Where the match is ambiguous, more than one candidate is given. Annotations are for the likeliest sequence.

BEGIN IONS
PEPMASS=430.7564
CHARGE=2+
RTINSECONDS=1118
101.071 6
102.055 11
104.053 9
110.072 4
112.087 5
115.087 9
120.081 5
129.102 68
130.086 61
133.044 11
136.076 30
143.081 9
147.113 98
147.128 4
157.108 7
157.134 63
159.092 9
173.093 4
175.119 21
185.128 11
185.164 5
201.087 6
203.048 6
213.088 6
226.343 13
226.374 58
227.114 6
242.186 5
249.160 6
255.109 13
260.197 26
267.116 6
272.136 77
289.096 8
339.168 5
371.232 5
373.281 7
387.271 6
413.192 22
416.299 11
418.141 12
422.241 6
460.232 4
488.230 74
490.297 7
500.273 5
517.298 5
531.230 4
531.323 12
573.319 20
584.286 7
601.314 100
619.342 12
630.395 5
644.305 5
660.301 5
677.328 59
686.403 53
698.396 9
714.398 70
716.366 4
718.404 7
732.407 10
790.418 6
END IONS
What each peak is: y1 +K at 147.113, y2 +L at 260.197, y3 +L at 373.281, y6 +TEE at 732.407, b4 at 488.230, b5 +L at 601.314, b6 +L at 714.398, y1-H2O at 129.102, y1-NH3 at 130.086, y2-H2O at 242.186, b5-NH3 at 584.286, a5 at 573.319, a6 at 686.403, prec-NH3 2+ at 422.241, imm(E) at 102.055
Rank 1: KTEELLK (confidence 60%); else RAMELLK (confidence 5%)
Another sequence also explains some of the peaks.

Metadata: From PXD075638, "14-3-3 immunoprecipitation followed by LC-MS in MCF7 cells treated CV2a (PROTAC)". Species of origin: Homo sapiens. Sample details: strain: MCF7; material: cells; extract: pan-14-3-3 immunoprecipitation. Digestion: trypsin. MS/MS on Orbitrap Exploris 480, fragmentation by HCD.